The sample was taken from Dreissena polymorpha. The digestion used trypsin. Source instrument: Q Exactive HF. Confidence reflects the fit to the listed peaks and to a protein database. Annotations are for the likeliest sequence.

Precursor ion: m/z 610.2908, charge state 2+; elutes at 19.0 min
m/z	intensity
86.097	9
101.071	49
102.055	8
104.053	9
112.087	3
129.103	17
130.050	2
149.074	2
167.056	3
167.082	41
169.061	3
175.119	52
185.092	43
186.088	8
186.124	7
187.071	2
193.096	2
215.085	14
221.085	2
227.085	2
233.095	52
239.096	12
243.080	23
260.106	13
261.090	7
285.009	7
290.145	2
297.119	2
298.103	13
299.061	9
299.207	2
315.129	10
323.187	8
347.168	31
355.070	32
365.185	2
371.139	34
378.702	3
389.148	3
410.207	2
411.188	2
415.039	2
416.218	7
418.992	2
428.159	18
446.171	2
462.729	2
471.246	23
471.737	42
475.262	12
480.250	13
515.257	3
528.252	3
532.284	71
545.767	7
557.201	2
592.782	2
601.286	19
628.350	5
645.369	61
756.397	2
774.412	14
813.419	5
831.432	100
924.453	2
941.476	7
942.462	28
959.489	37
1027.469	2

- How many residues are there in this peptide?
  Residues: 11.

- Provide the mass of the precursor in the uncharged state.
  Result 1218.567 Da; calc: (m/z − 1.00728) × 2.

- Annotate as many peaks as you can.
  86.097 = Imm-L/I, 101.071 = Imm-Q, 102.055 = a1, 104.053 = Imm-M, 112.087 = Imm-R-NH3, 169.061 = internal GE-H2O, 175.119 = y1, 186.088 = internal QG, 186.124 = internal GK, 187.071 = internal GE, 233.095 = a2, 243.080 = b2-H2O, 260.106 = internal MQ, 261.090 = b2, 290.145 = y2, 297.119 = internal QGE-H2O, 299.207 = internal LGK, 315.129 = internal QGE, 323.187 = y6(2+), 347.168 = y3, 371.139 = b3-H2O, 378.702 = y7-H2O(2+), 389.148 = b3, 416.218 = y8(2+), 428.159 = b4-H2O, 446.171 = b4, 471.246 = y9-H2O(2+), 471.737 = y9-NH3(2+), 475.262 = y4, 480.250 = y9(2+), 515.257 = y5-NH3, 532.284 = y5, 545.767 = y10(2+), 557.201 = b5-H2O, 601.286 = precursor-H2O(2+), 645.369 = y6, 756.397 = y7-H2O, 774.412 = y7, 813.419 = y8-H2O, 831.432 = y8, 941.476 = y9-H2O, 942.462 = y9-NH3, 959.489 = y9

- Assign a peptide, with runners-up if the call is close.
  EMQGELGKGDR
Probability: 99%